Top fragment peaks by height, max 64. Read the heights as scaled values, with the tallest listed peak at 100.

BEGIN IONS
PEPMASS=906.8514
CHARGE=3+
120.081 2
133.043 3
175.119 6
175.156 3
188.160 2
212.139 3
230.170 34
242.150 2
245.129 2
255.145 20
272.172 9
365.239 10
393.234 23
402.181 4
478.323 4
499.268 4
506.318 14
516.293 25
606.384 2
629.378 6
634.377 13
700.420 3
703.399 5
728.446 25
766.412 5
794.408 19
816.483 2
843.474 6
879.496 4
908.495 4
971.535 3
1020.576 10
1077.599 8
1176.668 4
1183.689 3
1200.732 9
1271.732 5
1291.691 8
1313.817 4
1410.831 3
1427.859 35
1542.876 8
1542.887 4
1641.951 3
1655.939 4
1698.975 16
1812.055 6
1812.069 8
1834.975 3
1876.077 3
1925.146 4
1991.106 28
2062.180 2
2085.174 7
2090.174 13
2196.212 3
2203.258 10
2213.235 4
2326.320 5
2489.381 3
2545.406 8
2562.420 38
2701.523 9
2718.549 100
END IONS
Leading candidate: [+229.1629]-YLQC[+57.0215]ILGVDNIK[+229.1629]DVIPFPR, 99%
Elemental formula: C120[13C]8H206N28[15N]2O32S
Theoretical neutral mass: 2717.5344 Da
Error: -0.8 ppm
Explained intensity: 82%
Backbone bonds with an ion: 17 of 18
Taxon: Homo sapiens
Measured neutral mass: 2717.532 Da
Fragment assignments: [(175.119, "y1"), (272.172, "y2"), (516.293, "y4"), (629.378, "y5"), (728.446, "y6"), (843.474, "y7"), (1200.732, "y8"), (1313.817, "y9"), (1427.859, "y10"), (1542.887, "y11"), (1641.951, "y12"), (1698.975, "y13"), (1812.055, "y14"), (1925.146, "y15"), (2085.174, "y16"), (2213.235, "y17"), (2326.320, "y18"), (393.234, "b1"), (506.318, "b2"), (634.377, "b3"), (794.408, "b4"), (1020.576, "b6"), (1077.599, "b7"), (1176.668, "b8"), (1291.691, "b9"), (1876.077, "b12"), (1991.106, "b13"), (2090.174, "b14"), (2203.258, "b15"), (255.145, "y2-17"), (499.268, "y4-17"), (1410.831, "y10-17"), (2196.212, "y17-17"), (365.239, "a1"), (478.323, "a2"), (606.384, "a3"), (766.412, "a4"), (2062.180, "a14"), (2718.549, "precursor"), (242.150, "internal LQ"), (245.129, "internal PF"), (402.181, "internal LQC[+57.0215]"), (700.420, "internal DNIK[+229.1629]"), (120.081, "immonium F"), (133.043, "immonium C(cam)"), (230.170, "whole tag")]

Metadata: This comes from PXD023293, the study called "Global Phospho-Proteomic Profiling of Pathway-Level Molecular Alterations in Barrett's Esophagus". The origin of the sample is Homo sapiens. The sample: material: esophageal biopsy; multiplexed: Barrett's esophagus, paired adjacent normal and non-Barrett's control biopsies. Proteins were subjected to digestion with trypsin. Acquired on Q Exactive HF-X. Charge deconvolution was applied to those fragments whose charge was readable.